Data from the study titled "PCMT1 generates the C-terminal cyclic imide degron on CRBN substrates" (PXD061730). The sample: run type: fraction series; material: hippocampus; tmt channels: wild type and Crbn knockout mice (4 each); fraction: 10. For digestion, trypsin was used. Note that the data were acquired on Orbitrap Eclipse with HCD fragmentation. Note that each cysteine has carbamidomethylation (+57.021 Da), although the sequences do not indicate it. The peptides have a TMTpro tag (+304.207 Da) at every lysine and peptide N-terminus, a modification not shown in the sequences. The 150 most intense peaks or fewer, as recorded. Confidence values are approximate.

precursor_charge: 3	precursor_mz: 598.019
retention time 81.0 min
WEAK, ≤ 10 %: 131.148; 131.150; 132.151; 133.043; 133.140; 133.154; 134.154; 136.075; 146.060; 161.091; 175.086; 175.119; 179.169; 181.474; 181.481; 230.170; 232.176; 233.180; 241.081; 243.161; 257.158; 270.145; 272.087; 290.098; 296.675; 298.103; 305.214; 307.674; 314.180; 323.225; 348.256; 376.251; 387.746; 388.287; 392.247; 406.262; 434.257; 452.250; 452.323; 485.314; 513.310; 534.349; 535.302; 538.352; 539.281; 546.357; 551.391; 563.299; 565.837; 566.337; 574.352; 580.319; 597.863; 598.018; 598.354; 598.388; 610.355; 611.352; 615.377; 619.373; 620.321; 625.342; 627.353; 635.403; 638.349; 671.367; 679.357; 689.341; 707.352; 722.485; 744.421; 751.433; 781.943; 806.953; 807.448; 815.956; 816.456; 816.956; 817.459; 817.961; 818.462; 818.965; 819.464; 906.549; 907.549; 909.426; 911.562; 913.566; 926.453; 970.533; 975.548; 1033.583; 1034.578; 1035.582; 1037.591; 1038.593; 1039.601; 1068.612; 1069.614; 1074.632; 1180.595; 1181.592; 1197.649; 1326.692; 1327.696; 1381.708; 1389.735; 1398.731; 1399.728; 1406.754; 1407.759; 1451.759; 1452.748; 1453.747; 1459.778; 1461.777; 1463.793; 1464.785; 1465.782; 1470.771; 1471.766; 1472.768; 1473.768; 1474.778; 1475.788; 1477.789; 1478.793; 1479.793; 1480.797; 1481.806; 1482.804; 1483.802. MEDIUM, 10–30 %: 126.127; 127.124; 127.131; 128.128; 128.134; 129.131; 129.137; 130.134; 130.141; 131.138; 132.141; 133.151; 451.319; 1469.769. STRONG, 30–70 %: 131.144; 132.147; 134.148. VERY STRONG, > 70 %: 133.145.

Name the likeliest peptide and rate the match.
  EEGSW(+15.99)KK, good

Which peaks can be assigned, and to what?
y1 451.319
y5²⁺ 615.377
b1 434.257
b2 563.299
b3 620.321
b4 707.352
b5 909.426
b6²⁺ 671.367
b4-H2O 689.341
a1 406.262
a2 535.302
a4 679.357
precursor³⁺ 598.018
whole tag 305.214
reporter 126.127
reporter 127.124
reporter 127.131
reporter 128.128
reporter 128.134
reporter 129.131
reporter 129.137
reporter 130.134
reporter 130.141
reporter 131.138
reporter 131.144
reporter 131.148
reporter 131.150
reporter 132.141
reporter 132.147
reporter 132.151
reporter 133.140
reporter 133.145
reporter 133.151
reporter 133.154
reporter 134.148
reporter 134.154
y1 13C 452.323
precursor³⁺ 13C 598.354

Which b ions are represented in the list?
b1, b2, b3, b4, b5 and b6.

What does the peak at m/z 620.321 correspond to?
Ion: b3. m/z: 620.321. Corresponds to the first 3 residues (EEG), charge 1+.

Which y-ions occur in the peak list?
y1 and y5.

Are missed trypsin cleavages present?
1 missed, following K6.